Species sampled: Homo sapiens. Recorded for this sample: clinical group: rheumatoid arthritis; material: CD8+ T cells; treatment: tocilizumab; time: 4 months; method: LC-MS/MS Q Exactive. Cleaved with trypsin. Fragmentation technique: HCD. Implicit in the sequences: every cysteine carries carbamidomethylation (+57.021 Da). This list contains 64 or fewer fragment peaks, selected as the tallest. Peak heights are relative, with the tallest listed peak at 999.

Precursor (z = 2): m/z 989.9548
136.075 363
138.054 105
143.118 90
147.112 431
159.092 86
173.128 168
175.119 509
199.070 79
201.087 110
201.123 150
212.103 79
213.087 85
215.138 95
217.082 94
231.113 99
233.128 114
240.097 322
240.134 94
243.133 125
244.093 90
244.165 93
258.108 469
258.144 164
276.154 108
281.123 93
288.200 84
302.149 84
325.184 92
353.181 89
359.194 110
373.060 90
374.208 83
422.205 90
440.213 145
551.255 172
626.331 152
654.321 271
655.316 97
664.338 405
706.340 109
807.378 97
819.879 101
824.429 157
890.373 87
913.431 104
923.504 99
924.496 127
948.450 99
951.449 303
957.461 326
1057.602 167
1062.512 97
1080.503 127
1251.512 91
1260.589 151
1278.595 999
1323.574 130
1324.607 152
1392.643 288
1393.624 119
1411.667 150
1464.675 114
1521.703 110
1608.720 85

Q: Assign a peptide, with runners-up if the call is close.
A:
1) EQISENPTEATDIGFGN(deam)R 99%

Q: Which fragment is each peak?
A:
| m/z | ion |
|---|---|
| 175.119 | y1 |
| 551.255 | y5 |
| 664.338 | y6 |
| 951.449 | y9 |
| 1080.503 | y10 |
| 1278.595 | y12 |
| 1392.643 | y13 |
| 1521.703 | y14 |
| 1608.720 | y15 |
| 258.108 | b2 |
| 1260.589 | y12-H2O |
| 240.097 | b2-H2O |
| 353.181 | b3-H2O |
| 440.213 | b4-H2O |

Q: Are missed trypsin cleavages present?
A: Missed sites: 0.

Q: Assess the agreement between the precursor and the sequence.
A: With a calculated m/z of 989.9531, the error comes to +1.8 ppm.